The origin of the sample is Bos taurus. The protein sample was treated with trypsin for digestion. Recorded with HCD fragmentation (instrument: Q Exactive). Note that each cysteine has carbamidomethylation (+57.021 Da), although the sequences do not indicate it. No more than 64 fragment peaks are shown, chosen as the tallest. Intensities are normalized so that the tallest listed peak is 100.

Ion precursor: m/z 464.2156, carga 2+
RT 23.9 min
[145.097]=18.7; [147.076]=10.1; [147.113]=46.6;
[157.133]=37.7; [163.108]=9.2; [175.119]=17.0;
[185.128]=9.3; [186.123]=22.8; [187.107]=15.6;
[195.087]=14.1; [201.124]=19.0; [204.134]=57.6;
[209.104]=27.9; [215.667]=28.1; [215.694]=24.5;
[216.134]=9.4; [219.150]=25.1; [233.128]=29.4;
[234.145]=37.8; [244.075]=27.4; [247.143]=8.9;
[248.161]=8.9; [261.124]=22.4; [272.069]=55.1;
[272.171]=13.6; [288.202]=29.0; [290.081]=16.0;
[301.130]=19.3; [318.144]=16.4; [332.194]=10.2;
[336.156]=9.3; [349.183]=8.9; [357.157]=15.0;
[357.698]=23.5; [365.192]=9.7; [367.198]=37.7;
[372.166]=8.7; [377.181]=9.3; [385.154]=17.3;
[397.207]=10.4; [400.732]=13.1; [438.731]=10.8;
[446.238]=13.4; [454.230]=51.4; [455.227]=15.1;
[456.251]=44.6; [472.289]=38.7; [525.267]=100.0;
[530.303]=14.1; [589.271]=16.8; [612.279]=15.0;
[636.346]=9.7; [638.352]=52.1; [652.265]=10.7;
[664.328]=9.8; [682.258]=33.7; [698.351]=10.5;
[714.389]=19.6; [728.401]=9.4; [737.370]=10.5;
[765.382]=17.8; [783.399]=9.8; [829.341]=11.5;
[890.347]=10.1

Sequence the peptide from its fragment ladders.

Precursor: m/z 464.2156; charge: 2+; neutral mass: 926.417 Da.

y ladder from the C-terminus, baseline water + proton = 19.018:
y1 147.113: +128.095 = K
y2 234.145: +87.032 = S
y3 397.207: +163.062 = Y
y4 454.230: +57.023 = G
y5 525.267: +71.037 = A
y6 638.352: +113.085 = L/I
Step from the last y ion to MH+: 289.07 = a mass that would fit C(+57.02) + E

The steps fix <gap 289.07>LAGYSK, where a mass stands for residues that they leave open. L is written for L/I.

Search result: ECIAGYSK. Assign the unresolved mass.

The gap of 289.07 is EC[+57.0215], calculated 289.073.
Whole peptide: calculated 926.417 Da, measured 926.417.

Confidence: very high, 99%
Marked peaks: y5 at 525.267; b2-H2O at 272.069; y6 at 638.352; y4 at 454.230; y1 at 147.113; y2 at 234.145; b3-H2O at 385.154; b2 at 290.081; y3 at 397.207; y2-H2O at 216.134